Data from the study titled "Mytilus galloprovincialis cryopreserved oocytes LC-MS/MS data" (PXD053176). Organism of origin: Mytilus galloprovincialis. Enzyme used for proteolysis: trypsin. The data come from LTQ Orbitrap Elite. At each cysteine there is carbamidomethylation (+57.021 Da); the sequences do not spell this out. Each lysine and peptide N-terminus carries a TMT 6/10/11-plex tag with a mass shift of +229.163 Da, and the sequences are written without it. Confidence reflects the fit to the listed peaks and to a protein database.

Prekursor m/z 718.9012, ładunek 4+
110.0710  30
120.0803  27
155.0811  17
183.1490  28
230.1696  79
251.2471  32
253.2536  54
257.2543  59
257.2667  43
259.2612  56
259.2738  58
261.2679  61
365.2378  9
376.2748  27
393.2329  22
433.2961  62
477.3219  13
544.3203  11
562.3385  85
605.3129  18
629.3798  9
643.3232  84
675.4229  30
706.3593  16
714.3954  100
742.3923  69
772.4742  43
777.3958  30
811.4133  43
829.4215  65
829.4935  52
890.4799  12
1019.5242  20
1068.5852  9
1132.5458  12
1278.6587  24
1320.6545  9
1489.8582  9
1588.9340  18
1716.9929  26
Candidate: YPDTALEHQVQVRPYNAALTK
Assignment confidence: probable
Elemental formula: C124[13C]8H208N32[15N]2O37 | Mass error: +3.8 ppm | Intensity explained: 33% | Bonds covered: 11 of 20 | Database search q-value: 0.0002 | Neutral mass: 2871.576 Da | Order not shown by the fragments: P2-D3, Q11-L19
Annotated peaks: H immonium = 110.0710; whole tag = 230.1696; a1 = 365.2378; y1 = 376.2748; b1 = 393.2329; y2 = 477.3219; b3 = 605.3129; b4 = 706.3593; precursor-H2O^4 = 714.3954; b5 = 777.3958; y6-NH3 = 829.4935; b6 = 890.4799; b7 = 1019.5242; y11 = 1489.8582; y12 = 1588.9340; y13 = 1716.9929